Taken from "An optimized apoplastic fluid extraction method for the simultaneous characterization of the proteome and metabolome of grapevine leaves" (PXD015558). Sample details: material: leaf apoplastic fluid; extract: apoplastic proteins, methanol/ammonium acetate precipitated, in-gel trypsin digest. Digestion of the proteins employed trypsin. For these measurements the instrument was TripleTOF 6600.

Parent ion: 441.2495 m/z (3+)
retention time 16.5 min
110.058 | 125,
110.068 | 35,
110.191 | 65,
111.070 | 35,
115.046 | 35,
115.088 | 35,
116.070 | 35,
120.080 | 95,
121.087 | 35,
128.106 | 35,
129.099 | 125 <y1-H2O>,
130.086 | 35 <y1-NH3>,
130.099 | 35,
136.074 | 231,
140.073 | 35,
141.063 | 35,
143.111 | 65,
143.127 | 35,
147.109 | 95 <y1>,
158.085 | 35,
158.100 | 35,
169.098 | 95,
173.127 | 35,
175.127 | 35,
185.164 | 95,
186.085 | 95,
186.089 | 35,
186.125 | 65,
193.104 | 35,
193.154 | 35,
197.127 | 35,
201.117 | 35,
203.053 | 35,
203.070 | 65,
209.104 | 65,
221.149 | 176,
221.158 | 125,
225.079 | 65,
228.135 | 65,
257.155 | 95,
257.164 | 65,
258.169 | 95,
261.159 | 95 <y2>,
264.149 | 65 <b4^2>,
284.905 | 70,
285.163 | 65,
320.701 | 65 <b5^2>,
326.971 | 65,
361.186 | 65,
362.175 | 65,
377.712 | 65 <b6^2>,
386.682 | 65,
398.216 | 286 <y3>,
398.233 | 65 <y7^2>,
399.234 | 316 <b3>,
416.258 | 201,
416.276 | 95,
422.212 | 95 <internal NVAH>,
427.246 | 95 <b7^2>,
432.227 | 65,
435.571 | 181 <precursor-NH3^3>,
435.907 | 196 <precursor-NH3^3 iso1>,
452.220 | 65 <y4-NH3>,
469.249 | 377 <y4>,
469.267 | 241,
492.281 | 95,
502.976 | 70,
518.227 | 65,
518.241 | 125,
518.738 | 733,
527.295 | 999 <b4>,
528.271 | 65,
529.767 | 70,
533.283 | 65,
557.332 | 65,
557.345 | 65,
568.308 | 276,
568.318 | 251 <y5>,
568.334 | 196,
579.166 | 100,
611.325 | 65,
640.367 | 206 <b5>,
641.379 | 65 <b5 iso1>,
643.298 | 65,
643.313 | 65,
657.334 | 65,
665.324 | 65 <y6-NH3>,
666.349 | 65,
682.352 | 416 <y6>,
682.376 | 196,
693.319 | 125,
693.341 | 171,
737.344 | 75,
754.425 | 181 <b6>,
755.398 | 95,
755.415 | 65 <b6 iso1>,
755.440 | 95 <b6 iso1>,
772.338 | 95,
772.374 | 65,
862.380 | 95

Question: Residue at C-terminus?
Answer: That is lysine (K).

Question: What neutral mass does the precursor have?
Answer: The m/z less the proton mass (1.00728), all multiplied by 3, is 1320.727 Da.

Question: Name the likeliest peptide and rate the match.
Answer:
1) RLEQLNVAHNK (99%)

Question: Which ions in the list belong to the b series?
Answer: b3, b4, b5, b6 and b7.

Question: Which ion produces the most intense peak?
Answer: The peak at m/z 527.295 belongs to b4, i.e. the first 4 residues (RLEQ), charge 1+.

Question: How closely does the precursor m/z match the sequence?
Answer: Calculation gives m/z 441.2494, hence an error of +0.3 ppm.

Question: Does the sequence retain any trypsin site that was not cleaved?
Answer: 1, after R1.